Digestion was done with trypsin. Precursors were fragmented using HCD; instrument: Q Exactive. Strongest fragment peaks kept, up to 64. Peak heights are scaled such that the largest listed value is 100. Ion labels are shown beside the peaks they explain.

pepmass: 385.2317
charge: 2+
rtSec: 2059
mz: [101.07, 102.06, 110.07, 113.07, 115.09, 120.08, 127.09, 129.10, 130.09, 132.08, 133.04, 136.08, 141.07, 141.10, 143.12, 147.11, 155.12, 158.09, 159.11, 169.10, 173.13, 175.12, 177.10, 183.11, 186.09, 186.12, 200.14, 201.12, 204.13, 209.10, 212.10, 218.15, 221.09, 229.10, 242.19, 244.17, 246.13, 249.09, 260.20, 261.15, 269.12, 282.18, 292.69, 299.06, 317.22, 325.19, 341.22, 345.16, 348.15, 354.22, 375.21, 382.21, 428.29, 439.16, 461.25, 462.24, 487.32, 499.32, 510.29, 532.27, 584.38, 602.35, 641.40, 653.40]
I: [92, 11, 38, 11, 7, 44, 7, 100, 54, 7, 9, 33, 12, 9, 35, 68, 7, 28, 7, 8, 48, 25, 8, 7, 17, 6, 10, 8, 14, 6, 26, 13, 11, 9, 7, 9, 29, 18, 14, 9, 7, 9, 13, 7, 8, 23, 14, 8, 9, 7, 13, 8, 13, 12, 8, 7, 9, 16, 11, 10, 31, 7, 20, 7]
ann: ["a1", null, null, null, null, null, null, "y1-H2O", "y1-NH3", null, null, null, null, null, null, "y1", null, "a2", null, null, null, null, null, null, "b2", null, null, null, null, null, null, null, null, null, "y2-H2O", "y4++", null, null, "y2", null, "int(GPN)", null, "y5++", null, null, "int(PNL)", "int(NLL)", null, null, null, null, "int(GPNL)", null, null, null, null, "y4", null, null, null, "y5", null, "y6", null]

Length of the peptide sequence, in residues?
Number of residues: 7.

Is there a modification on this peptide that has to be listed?
Yes. Mods: carbamidomethylation on the N-terminus.

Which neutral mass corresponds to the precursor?
(m/z − 1.00728) × 2 = 768.449 Da.

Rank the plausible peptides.
(+57.02)-AGPNLLK
ID confidence: probable, 85%

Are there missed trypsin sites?
Count: 0.

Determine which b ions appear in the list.
b2.

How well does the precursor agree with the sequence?
The m/z should be 385.2320 in theory, so the error is -0.7 ppm.